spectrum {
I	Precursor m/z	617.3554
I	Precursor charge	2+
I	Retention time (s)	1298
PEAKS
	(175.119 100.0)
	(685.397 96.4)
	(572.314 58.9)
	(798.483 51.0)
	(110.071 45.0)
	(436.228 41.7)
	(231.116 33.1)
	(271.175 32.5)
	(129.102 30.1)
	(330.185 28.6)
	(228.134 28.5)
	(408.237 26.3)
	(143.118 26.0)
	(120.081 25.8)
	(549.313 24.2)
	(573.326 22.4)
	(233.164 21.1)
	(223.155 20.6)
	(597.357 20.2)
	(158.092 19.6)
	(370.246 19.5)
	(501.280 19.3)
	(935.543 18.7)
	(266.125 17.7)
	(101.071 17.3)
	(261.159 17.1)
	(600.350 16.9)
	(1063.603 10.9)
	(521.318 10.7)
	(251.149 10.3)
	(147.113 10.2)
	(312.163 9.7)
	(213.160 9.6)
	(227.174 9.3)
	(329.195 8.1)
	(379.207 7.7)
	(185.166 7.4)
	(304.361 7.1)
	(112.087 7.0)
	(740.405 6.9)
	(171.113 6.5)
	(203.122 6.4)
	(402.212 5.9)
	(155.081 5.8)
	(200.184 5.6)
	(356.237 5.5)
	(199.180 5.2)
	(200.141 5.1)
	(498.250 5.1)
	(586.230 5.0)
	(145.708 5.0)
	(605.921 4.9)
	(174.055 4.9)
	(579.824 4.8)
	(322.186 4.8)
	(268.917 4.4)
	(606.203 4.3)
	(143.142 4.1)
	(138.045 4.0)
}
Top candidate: AVGAHIIAATPGR (high, 99%)
Modified residues: none
Formula: C54H92N18O15
Precursor error: -2.2 ppm
Intensity explained: 66%
Measured neutral mass: 1232.696 Da
Specificity: one end was not made by the enzyme
Residues whose order the peaks leave open: A1-V2, A9-T10, P11-G12
Fragment ions:
H immonium: 110.071
R-NH3 immonium: 112.087
a2: 143.118
int(PG): 155.081
y1-NH3: 158.092
b2: 171.113
y1: 175.119
int(II-CO): 199.180
a3: 200.141
int(HI-CO): 223.155
int(II): 227.174
b3: 228.134
int(HI): 251.149
int(GAH): 266.125
y3-NH3: 312.163
int(AHI): 322.186
y3: 329.195
int(GAHI): 379.207
a5: 408.237
b5: 436.228
y5: 501.280
a6: 521.318
b6: 549.313
y6: 572.314
y12-NH3++: 573.326
y7: 685.397
y8: 798.483
y9: 935.543
y11: 1063.603

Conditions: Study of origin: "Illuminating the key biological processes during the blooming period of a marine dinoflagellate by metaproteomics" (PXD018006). Sampled organism(s): Prorocentrum donghaiense. Experimental condition: material: cells (field phytoplankton); setting: coastal sea, dinoflagellate bloom area; extract: tryptic peptides, high-pH reversed-phase fraction. Digestion of the proteins employed trypsin. Instrument: Q Exactive HF; fragmentation: HCD.